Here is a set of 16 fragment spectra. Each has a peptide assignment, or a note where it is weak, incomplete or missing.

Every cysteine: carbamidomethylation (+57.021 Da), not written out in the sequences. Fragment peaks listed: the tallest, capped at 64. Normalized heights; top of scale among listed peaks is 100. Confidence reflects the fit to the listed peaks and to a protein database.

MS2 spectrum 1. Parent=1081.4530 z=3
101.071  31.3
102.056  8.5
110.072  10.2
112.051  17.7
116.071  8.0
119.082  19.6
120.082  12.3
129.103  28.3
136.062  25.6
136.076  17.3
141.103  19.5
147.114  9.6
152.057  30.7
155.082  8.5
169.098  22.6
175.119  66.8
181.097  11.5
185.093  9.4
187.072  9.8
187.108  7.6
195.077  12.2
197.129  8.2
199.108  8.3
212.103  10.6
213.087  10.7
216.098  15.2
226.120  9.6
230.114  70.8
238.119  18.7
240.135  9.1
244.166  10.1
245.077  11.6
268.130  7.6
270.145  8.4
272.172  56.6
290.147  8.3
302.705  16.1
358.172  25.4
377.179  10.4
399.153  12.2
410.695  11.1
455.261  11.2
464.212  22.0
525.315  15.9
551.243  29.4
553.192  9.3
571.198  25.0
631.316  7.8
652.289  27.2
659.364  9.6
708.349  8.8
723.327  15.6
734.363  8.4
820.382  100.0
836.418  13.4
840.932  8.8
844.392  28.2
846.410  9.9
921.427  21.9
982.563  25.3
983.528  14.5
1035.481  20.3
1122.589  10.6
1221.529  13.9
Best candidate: TQQPDADGDIVLT[+79.9663]DVEDEGENTPATSSSDR
Confidence: 90%
PTMs: phosphorylation on T13 | Precursor mass error: -1.5 ppm | Protein match: Histone-lysine N-methyltransferase, H3 lysine-36 specific (set-2, Q7RZU4)
Fragment ions: [(820.382, "y8"), (230.114, "b2"), (175.119, "y1"), (101.071, "imm(Q)"), (551.243, "y5"), (652.289, "y6"), (358.172, "b3"), (571.198, "PDADGD internal"), (464.212, "y4"), (921.427, "y9"), (1035.481, "y10"), (723.327, "y7"), (1221.529, "y12"), (399.153, "PDAD internal"), (410.695, "y8^2"), (213.087, "b2-NH3"), (212.103, "b2-H2O"), (377.179, "y3"), (102.056, "imm(E)"), (270.145, "TPA internal"), (290.147, "y2")]

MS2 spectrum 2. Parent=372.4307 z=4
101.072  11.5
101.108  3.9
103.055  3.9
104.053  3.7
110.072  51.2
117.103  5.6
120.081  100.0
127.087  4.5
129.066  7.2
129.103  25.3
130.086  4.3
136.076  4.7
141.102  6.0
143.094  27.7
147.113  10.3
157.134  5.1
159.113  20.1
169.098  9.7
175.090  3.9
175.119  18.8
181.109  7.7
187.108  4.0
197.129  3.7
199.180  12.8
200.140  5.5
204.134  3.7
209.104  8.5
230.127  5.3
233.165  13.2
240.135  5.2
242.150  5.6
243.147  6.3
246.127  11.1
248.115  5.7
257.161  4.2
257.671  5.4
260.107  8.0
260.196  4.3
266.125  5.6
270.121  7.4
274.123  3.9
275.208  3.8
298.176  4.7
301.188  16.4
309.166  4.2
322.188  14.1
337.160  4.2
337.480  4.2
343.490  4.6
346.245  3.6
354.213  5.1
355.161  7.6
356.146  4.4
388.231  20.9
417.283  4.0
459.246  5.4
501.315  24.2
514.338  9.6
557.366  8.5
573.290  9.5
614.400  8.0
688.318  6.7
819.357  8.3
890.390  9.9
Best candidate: FLAGAHAMDNHFR
Confidence: 99%
PTMs: none | Precursor mass error: +0.1 ppm | Protein match: Glucose-6-phosphate isomerase (pgi-1, Q7S986)
Fragment ions: [(120.081, "imm(F)"), (110.072, "imm(H)"), (175.119, "y1"), (322.188, "y2"), (233.165, "a2"), (890.390, "y7"), (573.290, "y4"), (819.357, "y6"), (688.318, "y5"), (243.147, "b2-H2O"), (266.125, "GAH internal"), (242.150, "LAG internal"), (459.246, "y3"), (230.127, "y3^2"), (337.160, "AGAH internal"), (104.053, "imm(M)")]

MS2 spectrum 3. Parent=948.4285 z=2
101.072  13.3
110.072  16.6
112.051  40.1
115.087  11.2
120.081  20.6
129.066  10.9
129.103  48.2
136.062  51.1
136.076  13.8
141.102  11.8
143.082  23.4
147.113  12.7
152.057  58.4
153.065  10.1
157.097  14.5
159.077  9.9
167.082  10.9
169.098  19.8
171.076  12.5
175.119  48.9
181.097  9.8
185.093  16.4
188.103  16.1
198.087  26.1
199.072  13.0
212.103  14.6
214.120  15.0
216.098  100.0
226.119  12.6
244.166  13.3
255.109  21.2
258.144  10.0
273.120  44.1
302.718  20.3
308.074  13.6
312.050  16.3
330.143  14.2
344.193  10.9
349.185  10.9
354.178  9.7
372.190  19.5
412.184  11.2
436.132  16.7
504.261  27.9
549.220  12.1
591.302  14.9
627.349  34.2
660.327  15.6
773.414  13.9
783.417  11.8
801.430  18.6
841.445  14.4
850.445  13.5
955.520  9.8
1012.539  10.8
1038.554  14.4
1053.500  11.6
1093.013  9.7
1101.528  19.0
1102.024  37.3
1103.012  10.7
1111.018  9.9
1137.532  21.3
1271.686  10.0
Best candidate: GSANVSKTS[+79.9663]LIS[+79.9663]IESSR
Confidence: 65%
Runners-up: GSANVSKT[+79.9663]SLIS[+79.9663]IESSR - 25%; GSANVS[+79.9663]KTSLIS[+79.9663]IESSR - 5%
Same sequence; the site is what is uncertain.
Protein match: KH domain-containing protein (NCU05266, Q7S859)
Fragment ions for the leading candidate: [(216.098, "b3"), (175.119, "y1"), (273.120, "SAN internal"), (198.087, "b3-H2O"), (255.109, "SAN-H2O internal"), (372.190, "SANV internal"), (188.103, "a3"), (660.327, "y6-H3PO4"), (591.302, "y5"), (330.143, "b4"), (773.414, "y7-H3PO4"), (1053.500, "y9-H3PO4"), (412.184, "b5-NH3"), (349.185, "y3")]

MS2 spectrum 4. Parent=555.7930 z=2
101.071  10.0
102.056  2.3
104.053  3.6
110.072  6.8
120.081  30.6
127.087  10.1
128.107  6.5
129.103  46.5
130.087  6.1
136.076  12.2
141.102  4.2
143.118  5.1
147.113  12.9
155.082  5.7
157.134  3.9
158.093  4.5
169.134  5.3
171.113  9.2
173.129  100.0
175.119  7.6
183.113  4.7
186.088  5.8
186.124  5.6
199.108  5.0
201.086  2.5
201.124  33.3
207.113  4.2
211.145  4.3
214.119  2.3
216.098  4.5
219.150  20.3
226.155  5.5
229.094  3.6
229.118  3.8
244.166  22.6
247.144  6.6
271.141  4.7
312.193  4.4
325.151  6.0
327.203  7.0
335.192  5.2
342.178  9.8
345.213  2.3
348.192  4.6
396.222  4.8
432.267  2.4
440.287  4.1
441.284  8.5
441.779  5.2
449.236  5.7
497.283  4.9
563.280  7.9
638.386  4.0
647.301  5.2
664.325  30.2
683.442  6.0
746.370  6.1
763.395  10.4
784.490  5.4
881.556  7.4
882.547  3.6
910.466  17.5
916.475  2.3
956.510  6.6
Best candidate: TVFVTNNSTK
Confidence: 99%
PTMs: none | Precursor mass error: -0.2 ppm | Protein match: 4-nitrophenylphosphatase (NCU00088, Q7RYN9)
Fragment ions: [(173.129, "a2"), (129.103, "y1-H2O"), (201.124, "b2"), (120.081, "imm(F)"), (664.325, "y6"), (219.150, "VF-CO internal"), (910.466, "y8"), (147.113, "y1"), (763.395, "y7"), (563.280, "y5"), (247.144, "VF internal"), (130.087, "y1-NH3"), (746.370, "y7-NH3"), (449.236, "y4"), (647.301, "y6-NH3"), (335.192, "y3"), (183.113, "b2-H2O"), (348.192, "b3"), (216.098, "TN internal"), (229.094, "NN internal")]

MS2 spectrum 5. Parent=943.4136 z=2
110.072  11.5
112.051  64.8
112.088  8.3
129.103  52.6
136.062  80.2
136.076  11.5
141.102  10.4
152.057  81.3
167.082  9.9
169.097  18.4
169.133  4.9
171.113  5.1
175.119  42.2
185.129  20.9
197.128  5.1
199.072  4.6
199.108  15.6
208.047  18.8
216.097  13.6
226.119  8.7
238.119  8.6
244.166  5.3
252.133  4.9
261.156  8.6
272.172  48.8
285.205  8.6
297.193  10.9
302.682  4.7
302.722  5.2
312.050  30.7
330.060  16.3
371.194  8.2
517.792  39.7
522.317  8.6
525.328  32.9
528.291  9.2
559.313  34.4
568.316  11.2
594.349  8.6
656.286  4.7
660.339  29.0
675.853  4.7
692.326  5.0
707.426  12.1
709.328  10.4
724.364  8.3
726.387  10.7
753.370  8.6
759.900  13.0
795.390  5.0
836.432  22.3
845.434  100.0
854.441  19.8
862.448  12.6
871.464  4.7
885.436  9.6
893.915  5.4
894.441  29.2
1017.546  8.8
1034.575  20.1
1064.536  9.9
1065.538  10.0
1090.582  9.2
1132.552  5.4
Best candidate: LAADS[+79.9663]DTPTELS[+79.9663]PRPR
Confidence: 80%
Runners-up: LAADSDT[+79.9663]PTELS[+79.9663]PRPR - 10%
Same sequence; the site is what is uncertain.
Protein match: Rho GTPase activator Rga (NCU07688, V5INV2)
Fragment ions for the leading candidate: [(272.172, "y2"), (175.119, "y1"), (517.792, "y9-H3PO4^2"), (525.328, "y4"), (185.129, "b2"), (1034.575, "y9-H3PO4"), (707.426, "y6-H3PO4"), (568.316, "y10-H3PO4^2"), (709.328, "y12-H3PO4^2"), (594.349, "y5-H3PO4"), (112.088, "imm(R-NH3)"), (371.194, "b4"), (1132.552, "y9"), (692.326, "y5"), (656.286, "b7-H3PO4")]

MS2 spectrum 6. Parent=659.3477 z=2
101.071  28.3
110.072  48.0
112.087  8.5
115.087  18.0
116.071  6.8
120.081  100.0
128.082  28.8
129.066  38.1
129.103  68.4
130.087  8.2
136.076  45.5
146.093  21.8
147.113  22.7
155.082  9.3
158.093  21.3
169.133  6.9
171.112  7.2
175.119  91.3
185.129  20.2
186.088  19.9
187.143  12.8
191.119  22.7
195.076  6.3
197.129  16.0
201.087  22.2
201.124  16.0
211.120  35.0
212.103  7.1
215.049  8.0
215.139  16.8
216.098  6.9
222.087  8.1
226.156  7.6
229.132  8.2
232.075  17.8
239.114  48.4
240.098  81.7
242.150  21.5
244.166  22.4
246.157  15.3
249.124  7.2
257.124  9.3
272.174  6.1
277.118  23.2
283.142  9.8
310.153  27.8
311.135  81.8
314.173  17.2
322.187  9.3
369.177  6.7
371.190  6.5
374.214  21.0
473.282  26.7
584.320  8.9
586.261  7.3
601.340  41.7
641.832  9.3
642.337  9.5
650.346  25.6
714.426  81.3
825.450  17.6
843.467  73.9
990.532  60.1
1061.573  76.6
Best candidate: QQAFELQVQAR
Confidence: 99%
PTMs: none | Precursor mass error: -2.2 ppm | Protein match: MICOS complex subunit mic19 (NCU02013, Q7SFL9)
Fragment ions: [(120.081, "imm(F)"), (175.119, "y1"), (311.135, "b3-NH3"), (240.098, "b2-NH3"), (714.426, "y6"), (1061.573, "y9"), (843.467, "y7"), (990.532, "y8"), (239.114, "b2-H2O"), (601.340, "y5"), (101.071, "a1"), (310.153, "b3-H2O"), (473.282, "y4"), (650.346, "p-H2O^2"), (277.118, "FE internal"), (242.150, "LQ internal"), (158.093, "y1-NH3"), (374.214, "y3"), (825.450, "y7-H2O"), (246.157, "y2"), (257.124, "b2"), (584.320, "y5-NH3"), (112.087, "imm(R-NH3)"), (229.132, "a2"), (586.261, "b5-H2O"), (249.124, "FE-CO internal"), (371.190, "ELQ internal")]

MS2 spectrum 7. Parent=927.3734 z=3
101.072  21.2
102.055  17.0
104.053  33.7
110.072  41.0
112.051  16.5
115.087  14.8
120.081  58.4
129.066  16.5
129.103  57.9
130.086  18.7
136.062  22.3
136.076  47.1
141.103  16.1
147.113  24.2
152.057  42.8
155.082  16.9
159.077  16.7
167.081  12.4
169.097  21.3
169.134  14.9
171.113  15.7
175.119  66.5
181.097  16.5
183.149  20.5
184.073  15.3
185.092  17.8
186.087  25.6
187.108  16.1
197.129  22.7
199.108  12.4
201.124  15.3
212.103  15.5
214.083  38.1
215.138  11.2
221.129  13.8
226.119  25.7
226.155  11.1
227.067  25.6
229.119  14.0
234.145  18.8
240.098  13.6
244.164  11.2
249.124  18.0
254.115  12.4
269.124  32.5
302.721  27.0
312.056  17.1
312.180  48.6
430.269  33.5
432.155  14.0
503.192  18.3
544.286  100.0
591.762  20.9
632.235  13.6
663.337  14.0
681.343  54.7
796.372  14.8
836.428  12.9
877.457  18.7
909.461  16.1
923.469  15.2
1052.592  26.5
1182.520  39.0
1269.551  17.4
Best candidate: S[+79.9663]GSMSAELTFMSTTSPSSDDHPGTNR
Confidence: 20%
Runners-up: SGS[+79.9663]MSAELTFMSTTSPSSDDHPGTNR - 20%; SGSMS[+79.9663]AELTFMSTTSPSSDDHPGTNR - 10%; SGSMSAELTFMS[+79.9663]TTSPSSDDHPGTNR - 10%
Same sequence; the site is what is uncertain.
Fragment ions for the leading candidate: [(544.286, "y5"), (175.119, "y1"), (120.081, "imm(F)"), (681.343, "y6"), (110.072, "imm(H)"), (1182.520, "y11"), (214.083, "b3-H3PO4"), (104.053, "imm(M)"), (591.762, "y11^2"), (503.192, "b6-H3PO4"), (1269.551, "y12"), (312.056, "b3"), (102.055, "imm(E)"), (796.372, "y7"), (663.337, "y6-H2O"), (432.155, "b5-H3PO4"), (632.235, "b7-H3PO4")]

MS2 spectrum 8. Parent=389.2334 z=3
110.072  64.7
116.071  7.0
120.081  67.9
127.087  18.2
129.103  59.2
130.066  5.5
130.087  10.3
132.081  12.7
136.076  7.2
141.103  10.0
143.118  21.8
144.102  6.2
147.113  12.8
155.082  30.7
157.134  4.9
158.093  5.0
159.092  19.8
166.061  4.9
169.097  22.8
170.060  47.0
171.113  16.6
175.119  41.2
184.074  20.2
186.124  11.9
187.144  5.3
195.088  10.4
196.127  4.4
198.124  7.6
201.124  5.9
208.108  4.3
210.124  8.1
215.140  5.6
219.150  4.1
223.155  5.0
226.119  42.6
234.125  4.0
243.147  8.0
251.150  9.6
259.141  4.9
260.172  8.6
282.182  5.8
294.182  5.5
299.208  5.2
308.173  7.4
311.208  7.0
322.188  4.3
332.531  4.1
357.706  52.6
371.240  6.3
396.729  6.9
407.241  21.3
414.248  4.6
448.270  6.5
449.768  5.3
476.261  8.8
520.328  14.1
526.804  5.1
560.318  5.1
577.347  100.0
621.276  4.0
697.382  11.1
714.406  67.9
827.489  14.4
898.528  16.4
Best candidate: none found

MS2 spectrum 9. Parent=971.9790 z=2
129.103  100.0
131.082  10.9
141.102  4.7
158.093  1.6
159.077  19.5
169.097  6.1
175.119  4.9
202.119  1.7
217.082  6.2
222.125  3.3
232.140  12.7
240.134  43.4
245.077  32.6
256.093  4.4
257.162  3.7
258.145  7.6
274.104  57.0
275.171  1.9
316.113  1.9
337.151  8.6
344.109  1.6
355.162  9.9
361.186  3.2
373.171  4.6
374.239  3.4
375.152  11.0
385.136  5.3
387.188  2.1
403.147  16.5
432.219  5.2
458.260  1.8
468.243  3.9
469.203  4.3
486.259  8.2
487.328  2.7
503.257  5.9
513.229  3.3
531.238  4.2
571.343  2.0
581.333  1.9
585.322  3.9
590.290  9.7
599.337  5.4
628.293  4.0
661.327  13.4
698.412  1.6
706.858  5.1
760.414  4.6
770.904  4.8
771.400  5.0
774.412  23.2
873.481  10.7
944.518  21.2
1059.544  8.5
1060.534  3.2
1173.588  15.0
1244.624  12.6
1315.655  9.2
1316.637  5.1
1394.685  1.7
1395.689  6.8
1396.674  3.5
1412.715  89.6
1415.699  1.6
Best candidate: SADEKPAANDAVLASAAEGR
Confidence: 99%
PTMs: none | Precursor mass error: +2.2 ppm | Protein match: Grp1p (NCU07735, Q7S8Q6)
Fragment ions: [(1412.715, "y15"), (274.104, "b3"), (240.134, "PAA internal"), (245.077, "DE internal"), (774.412, "y8"), (944.518, "y10"), (159.077, "b2"), (403.147, "b4"), (1173.588, "y12"), (661.327, "y7"), (232.140, "y2"), (1244.624, "y13"), (375.152, "a4"), (131.082, "a2"), (873.481, "y9"), (355.162, "DEK-H2O internal"), (590.290, "y6"), (1315.655, "y14"), (1059.544, "y11"), (258.145, "EK internal"), (1395.689, "y15-NH3"), (217.082, "DE-CO internal"), (169.097, "PA internal"), (503.257, "y5"), (385.136, "b4-H2O"), (432.219, "y4"), (706.858, "y15^2"), (771.400, "y16^2 M+1"), (175.119, "y1"), (770.904, "y16^2"), (141.102, "PA-CO internal"), (373.171, "DEK internal"), (256.093, "b3-H2O"), (469.203, "PAAND internal"), (531.238, "b5"), (628.293, "b6"), (513.229, "b5-H2O"), (361.186, "y3"), (316.113, "ADE internal"), (158.093, "y1-NH3")]

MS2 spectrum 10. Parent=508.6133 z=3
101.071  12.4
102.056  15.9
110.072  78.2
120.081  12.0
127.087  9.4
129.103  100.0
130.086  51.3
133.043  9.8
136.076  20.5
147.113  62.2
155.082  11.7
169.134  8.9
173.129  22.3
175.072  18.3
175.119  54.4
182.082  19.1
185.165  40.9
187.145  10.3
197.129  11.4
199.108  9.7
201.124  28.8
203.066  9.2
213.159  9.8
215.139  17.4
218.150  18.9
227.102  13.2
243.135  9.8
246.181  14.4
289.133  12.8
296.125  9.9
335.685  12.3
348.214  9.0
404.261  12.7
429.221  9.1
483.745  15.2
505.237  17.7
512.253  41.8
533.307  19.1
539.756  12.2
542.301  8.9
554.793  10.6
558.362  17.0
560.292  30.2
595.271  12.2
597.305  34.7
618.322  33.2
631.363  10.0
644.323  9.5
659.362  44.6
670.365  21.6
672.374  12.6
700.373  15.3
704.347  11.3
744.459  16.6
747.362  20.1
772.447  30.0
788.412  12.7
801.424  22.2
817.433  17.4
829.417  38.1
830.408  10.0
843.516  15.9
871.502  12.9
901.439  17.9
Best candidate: RQGSISAEHGLGLAK
Confidence: 99%
PTMs: none | Precursor mass error: -2.3 ppm | Protein match: D-lactate dehydrogenase (cytochrome) (NCU06441, Q7RYX6)
Fragment ions: [(129.103, "y1-H2O"), (110.072, "imm(H)"), (147.113, "y1"), (130.086, "y1-NH3"), (512.253, "b10^2"), (829.417, "b8"), (597.305, "b12^2"), (201.124, "y2-NH3"), (801.424, "a8"), (218.150, "y2"), (558.362, "y6"), (102.056, "imm(E)"), (700.373, "b7"), (483.745, "b9^2"), (101.071, "imm(Q)"), (429.221, "b4"), (348.214, "y7^2"), (542.301, "b5")]

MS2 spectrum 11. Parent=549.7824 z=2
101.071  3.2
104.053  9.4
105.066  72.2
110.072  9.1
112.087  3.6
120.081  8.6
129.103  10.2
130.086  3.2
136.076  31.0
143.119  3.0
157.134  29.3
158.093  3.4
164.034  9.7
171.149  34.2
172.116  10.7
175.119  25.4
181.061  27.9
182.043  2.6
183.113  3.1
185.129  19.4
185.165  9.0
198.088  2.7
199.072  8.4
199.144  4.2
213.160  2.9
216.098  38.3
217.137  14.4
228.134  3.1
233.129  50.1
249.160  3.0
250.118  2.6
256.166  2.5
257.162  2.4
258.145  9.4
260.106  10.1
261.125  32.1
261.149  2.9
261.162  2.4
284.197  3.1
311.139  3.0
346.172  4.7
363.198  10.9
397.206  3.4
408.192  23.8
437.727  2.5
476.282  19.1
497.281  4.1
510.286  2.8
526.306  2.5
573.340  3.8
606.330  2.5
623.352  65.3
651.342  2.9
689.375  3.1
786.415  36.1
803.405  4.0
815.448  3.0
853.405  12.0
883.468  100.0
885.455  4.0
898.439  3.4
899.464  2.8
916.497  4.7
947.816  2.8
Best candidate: SQPYFISTR
Confidence: 99%
PTMs: none | Precursor mass error: -0.3 ppm | Protein match: Uncharacterized protein (NCU02888, Q7SHL6)
Fragment ions: [(883.468, "y7"), (623.352, "y5"), (233.129, "PY-CO internal"), (216.098, "b2"), (786.415, "y6"), (261.125, "PY internal"), (136.076, "imm(Y)"), (175.119, "y1"), (408.192, "PYF internal"), (476.282, "y4"), (363.198, "y3"), (120.081, "imm(F)"), (199.072, "b2-NH3"), (346.172, "y3-NH3"), (112.087, "imm(R-NH3)"), (158.093, "y1-NH3"), (101.071, "imm(Q)"), (311.139, "YF internal"), (198.088, "b2-H2O"), (606.330, "y5-NH3"), (261.162, "FI internal")]

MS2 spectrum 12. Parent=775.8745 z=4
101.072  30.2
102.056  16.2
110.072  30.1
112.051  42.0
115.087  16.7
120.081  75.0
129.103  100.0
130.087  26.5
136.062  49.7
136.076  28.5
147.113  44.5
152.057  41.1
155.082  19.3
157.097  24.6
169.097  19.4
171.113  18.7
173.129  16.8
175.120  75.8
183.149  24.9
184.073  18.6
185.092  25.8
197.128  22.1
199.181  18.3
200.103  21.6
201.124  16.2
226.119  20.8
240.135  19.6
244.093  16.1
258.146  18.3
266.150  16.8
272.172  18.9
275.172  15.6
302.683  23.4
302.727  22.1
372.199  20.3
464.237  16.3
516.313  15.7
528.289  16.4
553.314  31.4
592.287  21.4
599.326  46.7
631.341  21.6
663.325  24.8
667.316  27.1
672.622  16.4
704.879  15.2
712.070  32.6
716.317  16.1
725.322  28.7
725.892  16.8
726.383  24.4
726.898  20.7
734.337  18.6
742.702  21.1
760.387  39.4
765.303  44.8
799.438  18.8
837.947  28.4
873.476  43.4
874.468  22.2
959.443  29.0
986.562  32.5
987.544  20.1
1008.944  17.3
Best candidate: SQRPES[+79.9663]PDREESSPPAQGVIIEDQLQK
Confidence: 65%
Runners-up: S[+79.9663]QRPESPDREESSPPAQGVIIEDQLQK - 10%; SQRPESPDREESS[+79.9663]PPAQGVIIEDQLQK - 10%
Same sequence; the site is what is uncertain.
Protein match: Cell cycle control protein cwf19 (NCU04505, Q7RY58)
Fragment ions for the leading candidate: [(129.103, "y1-H2O"), (765.303, "b6"), (147.113, "y1"), (873.476, "y7"), (760.387, "y6"), (986.562, "y8"), (101.072, "imm(Q)"), (959.443, "b18-H3PO4^2"), (667.316, "b6-H3PO4"), (130.087, "y1-NH3"), (631.341, "y5"), (372.199, "b3"), (734.337, "b13-H3PO4^2"), (258.146, "y2-NH3"), (266.150, "PPA internal"), (672.622, "b18^3"), (102.056, "imm(E)"), (516.313, "y4"), (275.172, "y2")]

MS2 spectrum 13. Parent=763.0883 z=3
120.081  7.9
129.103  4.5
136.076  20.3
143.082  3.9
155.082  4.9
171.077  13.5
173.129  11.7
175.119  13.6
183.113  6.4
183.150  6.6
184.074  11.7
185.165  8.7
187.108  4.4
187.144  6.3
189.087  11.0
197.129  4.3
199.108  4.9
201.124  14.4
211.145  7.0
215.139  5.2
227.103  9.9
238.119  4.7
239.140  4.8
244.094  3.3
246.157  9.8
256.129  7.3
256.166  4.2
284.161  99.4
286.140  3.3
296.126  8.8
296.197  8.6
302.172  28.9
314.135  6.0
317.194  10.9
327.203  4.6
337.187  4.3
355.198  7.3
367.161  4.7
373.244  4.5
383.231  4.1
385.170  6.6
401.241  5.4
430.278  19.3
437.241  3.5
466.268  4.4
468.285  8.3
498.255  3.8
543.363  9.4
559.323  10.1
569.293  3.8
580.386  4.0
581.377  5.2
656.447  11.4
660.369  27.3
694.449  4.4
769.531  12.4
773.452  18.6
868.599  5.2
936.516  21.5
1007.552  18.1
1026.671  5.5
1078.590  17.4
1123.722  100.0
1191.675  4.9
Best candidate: VTISTPLPESAIAAYLTELAAR
Confidence: 99%
PTMs: none | Precursor mass error: -1.8 ppm | Protein match: Molybdopterin binding domain-containing protein (NCU08824, Q7S8Z1)
Fragment ions: [(284.161, "TIS-H2O internal"), (302.172, "TIS internal"), (660.369, "y6"), (936.516, "y8"), (136.076, "imm(Y)"), (430.278, "y4"), (773.452, "y7"), (1007.552, "y9"), (1078.590, "y10"), (201.124, "b2"), (175.119, "y1"), (173.129, "a2"), (317.194, "y3"), (559.323, "y5"), (246.157, "y2"), (296.126, "PES-H2O internal"), (296.197, "b3-H2O"), (385.170, "PESA internal"), (183.113, "b2-H2O"), (314.135, "PES internal"), (401.241, "b4"), (1191.675, "y11"), (327.203, "AIAA internal"), (373.244, "a4"), (256.166, "AIA internal"), (383.231, "b4-H2O"), (569.293, "PESAIA internal"), (498.255, "PESAI internal"), (437.241, "PLPE internal"), (286.140, "STP internal")]

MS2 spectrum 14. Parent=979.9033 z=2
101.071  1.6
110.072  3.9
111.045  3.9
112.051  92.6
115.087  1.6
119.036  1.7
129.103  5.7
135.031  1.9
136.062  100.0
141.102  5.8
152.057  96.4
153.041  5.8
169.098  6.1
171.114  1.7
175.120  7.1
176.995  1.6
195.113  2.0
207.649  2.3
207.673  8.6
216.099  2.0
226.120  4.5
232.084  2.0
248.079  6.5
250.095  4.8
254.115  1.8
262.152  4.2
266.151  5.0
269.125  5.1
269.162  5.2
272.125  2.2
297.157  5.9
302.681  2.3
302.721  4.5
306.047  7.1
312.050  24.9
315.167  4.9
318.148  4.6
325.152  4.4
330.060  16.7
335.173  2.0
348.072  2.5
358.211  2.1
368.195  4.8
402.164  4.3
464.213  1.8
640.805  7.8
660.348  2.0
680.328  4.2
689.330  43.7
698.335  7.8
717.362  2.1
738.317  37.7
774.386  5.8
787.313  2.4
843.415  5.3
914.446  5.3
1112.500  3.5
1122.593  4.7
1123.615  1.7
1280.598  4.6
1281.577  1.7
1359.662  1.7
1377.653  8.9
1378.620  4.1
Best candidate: AGSVAPPAS[+79.9663]EAS[+79.9663]GGGGGGAVSR
Confidence: 90%
PTMs: phosphorylation on S9 and phosphorylation on S12 | Precursor mass error: -0.6 ppm | Protein match: Nuclear condensin complex subunit 3 (NCU06216, Q7SBA7)
Fragment ions: [(738.317, "y17-H3PO4^2"), (175.120, "y1"), (297.157, "b4-H2O"), (774.386, "y10"), (914.446, "y12-H3PO4"), (843.415, "y11-H3PO4"), (315.167, "b4"), (368.195, "b5-H2O"), (262.152, "y2"), (787.313, "y17^2"), (717.362, "y9"), (216.099, "b3"), (660.348, "y8"), (101.071, "a2")]

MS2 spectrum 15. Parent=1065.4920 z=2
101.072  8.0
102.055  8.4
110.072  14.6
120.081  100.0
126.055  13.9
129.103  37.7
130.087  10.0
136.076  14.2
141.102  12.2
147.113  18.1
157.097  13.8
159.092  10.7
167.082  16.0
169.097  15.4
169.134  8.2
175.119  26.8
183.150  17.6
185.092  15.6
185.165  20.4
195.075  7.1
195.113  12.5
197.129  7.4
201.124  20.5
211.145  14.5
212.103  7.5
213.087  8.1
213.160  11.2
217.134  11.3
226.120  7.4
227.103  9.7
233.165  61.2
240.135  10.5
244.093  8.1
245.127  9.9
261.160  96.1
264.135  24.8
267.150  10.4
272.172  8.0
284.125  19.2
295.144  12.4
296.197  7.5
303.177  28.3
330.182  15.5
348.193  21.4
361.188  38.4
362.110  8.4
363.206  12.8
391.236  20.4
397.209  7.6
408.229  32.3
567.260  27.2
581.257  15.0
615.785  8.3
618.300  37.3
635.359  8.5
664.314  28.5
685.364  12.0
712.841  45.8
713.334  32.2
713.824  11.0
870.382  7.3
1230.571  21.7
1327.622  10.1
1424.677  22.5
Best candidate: LFFISPPPS[+79.9663]PPHDWEQR
Confidence: 99%
PTMs: phosphorylation on S9 | Precursor mass error: -3.6 ppm | Protein match: Calcineurin binding protein (NCU01504, Q1K5K7)
Fragment ions: [(120.081, "imm(F)"), (261.160, "b2"), (233.165, "a2"), (712.841, "y12-H3PO4^2"), (618.300, "y4"), (408.229, "b3"), (664.314, "y11-H3PO4^2"), (303.177, "y2"), (567.260, "y9-H3PO4^2"), (175.119, "y1"), (1424.677, "y12-H3PO4"), (1230.571, "y10-H3PO4"), (348.193, "FIS internal"), (201.124, "IS internal"), (167.082, "SP-H2O internal"), (185.092, "SP internal"), (330.182, "FIS-H2O internal"), (110.072, "imm(H)"), (157.097, "SP-CO internal"), (195.113, "PP internal"), (295.144, "FF internal"), (159.092, "imm(W)"), (267.150, "FF-CO internal"), (1327.622, "y11-H3PO4"), (102.055, "imm(E)"), (362.110, "PPS[+79.9663] internal"), (615.785, "y10-H3PO4^2"), (101.072, "imm(Q)"), (870.382, "y6")]

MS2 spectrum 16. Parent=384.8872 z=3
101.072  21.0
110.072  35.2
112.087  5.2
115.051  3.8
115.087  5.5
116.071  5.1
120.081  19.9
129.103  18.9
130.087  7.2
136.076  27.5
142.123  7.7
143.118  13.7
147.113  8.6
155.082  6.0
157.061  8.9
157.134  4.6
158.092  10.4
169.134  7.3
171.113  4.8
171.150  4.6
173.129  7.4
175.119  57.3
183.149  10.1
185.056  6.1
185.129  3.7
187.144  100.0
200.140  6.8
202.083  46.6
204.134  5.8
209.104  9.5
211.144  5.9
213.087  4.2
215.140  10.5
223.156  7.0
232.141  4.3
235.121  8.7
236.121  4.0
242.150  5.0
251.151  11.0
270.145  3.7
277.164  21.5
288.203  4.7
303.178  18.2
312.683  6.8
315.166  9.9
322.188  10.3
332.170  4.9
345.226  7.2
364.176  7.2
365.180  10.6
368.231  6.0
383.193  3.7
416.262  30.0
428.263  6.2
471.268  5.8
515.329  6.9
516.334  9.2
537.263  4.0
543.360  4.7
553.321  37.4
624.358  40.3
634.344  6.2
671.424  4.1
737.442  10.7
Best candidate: TLSNIAHLAGR
Confidence: 99%
PTMs: none | Precursor mass error: -1.2 ppm | Protein match: EDC4-like protein pdc1 beta-propeller domain-containing protein (NCU05375, V5IPU5)
Fragment ions: [(187.144, "a2"), (175.119, "y1"), (202.083, "SN internal"), (624.358, "y6"), (553.321, "y5"), (110.072, "imm(H)"), (416.262, "y4"), (277.164, "y5^2"), (303.178, "y3"), (251.151, "HL internal"), (737.442, "y7"), (215.140, "b2"), (158.092, "y1-NH3"), (322.188, "IAH internal"), (315.166, "LSN internal"), (209.104, "AH internal"), (223.156, "HL-CO internal"), (312.683, "y6^2"), (112.087, "imm(R-NH3)"), (242.150, "LAG internal"), (157.134, "IA-CO internal"), (232.141, "y2"), (185.129, "IA internal")]

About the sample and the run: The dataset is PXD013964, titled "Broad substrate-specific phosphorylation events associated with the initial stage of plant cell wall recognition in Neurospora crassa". The sample was taken from Neurospora crassa. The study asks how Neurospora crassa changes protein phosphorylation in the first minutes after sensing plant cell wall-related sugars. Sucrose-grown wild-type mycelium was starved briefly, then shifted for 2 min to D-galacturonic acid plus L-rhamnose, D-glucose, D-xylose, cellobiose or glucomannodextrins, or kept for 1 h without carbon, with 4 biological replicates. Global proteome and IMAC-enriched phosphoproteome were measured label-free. Protein cleavage by trypsin. The mass spectrometer used for acquisition was Q Exactive.